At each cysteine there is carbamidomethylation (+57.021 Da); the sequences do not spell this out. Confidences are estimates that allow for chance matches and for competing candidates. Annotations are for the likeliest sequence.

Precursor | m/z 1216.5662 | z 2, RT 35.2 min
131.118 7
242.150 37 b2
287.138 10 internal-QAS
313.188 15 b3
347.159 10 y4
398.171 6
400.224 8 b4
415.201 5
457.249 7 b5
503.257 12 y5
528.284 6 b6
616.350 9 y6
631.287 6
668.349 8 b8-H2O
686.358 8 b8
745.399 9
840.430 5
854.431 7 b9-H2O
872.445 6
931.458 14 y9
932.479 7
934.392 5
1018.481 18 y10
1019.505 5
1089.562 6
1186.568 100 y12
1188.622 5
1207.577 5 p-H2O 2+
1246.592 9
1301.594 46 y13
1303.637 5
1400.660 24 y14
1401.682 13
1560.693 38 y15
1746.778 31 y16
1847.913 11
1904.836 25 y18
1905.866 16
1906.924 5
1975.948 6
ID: LQASGAGTWCVDPASGEELRPGSS, probability 99%
Modifications: only the fixed ones
Formula: C101H158N30O38S
Calculated mass: 2431.1074 Da
Explained intensity: 76%
Cleavages seen: 15 of 23
From protein: Thyroglobulin (TG, P01266)
Protein positions: 1117-1140
Taxon: Homo sapiens
Stretches of unproven order: L1-Q2, G7-T8, P13-A14, G16-E18, P21-S24

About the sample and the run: Origin (species): Homo sapiens. How were the ions fragmented? By HCD.